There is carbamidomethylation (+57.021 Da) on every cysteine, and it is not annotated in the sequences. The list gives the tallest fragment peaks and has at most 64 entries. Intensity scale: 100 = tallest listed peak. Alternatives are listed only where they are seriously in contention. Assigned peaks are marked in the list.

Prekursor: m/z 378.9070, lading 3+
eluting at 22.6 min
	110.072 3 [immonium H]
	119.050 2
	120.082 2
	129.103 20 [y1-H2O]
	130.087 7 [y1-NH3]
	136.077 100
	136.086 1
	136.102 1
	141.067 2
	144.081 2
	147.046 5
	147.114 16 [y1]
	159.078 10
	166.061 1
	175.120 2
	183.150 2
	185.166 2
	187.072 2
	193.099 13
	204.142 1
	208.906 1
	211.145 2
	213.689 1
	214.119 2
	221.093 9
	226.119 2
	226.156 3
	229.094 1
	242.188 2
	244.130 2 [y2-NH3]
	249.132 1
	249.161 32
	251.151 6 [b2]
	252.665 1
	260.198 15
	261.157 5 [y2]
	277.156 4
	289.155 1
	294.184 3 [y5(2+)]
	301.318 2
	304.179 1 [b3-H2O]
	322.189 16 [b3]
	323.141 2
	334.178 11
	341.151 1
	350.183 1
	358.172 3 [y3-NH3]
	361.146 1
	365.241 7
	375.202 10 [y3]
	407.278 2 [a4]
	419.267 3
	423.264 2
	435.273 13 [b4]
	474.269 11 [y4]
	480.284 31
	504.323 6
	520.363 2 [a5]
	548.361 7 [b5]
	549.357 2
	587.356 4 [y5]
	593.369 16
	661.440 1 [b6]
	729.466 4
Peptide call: LHALILVNNK (0.99)
Modifications: none
Formula: C52H91N15O13
Theoretical neutral mass: 1133.6921 Da
Precursor mass error: +6.2 ppm
Share of listed intensity explained: 29%
Bonds covered: 8 of 9
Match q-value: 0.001
Protein match: Decorin (DCN, P07585)
Organism: Homo sapiens
Neutral mass: 1133.699 Da

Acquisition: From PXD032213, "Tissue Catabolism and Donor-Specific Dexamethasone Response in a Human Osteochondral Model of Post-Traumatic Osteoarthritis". Derived from Homo sapiens. Conditions of this sample: material: explant culture medium; clinical group: normal (Collins grade 0-1); treatment: mechanical injury + TNF-alpha/IL-6/sIL-6R; dose: 60% strain impact; 25 ng/mL TNF-alpha + 50 ng/mL IL-6 + 250 ng/mL sIL-6R; time: pooled medium days 3-21; medium: low-glucose phenol red-free DMEM. The peptides result from digestion with trypsin. Instrument and fragmentation method: Q Exactive HF-X, HCD.